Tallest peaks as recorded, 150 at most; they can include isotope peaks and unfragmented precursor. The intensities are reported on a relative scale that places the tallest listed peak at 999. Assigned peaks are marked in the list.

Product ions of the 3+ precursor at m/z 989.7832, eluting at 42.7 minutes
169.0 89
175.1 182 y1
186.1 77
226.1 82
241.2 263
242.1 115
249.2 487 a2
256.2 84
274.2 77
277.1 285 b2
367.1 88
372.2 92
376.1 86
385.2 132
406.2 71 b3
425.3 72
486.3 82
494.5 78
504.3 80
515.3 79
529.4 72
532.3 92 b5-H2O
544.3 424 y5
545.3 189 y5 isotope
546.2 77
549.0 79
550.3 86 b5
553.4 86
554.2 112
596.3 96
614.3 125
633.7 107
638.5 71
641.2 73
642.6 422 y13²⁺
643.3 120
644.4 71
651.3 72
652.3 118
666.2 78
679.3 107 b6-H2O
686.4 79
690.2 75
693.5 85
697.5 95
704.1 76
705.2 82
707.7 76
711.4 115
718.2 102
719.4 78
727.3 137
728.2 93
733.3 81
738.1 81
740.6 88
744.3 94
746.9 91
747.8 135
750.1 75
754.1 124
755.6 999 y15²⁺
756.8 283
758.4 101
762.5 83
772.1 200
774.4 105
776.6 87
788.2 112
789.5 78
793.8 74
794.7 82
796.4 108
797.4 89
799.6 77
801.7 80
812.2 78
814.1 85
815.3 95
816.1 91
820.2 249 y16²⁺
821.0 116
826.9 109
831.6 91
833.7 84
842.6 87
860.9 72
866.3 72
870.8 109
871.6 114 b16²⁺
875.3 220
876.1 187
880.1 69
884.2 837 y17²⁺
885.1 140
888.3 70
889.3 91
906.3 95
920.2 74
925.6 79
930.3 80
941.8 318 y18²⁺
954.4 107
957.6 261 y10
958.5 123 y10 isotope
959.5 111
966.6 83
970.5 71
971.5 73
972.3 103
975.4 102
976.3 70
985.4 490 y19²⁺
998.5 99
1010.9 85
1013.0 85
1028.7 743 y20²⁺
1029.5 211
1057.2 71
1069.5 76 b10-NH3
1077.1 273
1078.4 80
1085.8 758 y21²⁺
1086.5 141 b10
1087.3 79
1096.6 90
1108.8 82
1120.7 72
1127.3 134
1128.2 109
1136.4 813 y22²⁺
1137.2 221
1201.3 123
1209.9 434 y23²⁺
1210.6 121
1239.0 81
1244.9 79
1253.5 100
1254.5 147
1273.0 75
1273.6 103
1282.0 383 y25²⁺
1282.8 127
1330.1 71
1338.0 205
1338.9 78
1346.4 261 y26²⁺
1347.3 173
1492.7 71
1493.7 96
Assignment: FEEGSFTNSSDQEPEGLRPSGGDVQAAR 0.99
Protein: Xin actin-binding repeat-containing protein 1 (Xirp1, O70373)
Protein positions: 130-157
Measured neutral mass: 2966.328 Da
Order taken from the database: F1-E2, G4-S5, P14-E15, L17-R18, P19-D23, V24-A27

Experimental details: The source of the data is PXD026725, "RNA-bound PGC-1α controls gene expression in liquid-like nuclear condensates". Sample species: Mus musculus. Proteolytic enzyme: trypsin. The fragment scans are low resolution (about ±0.5 m/z).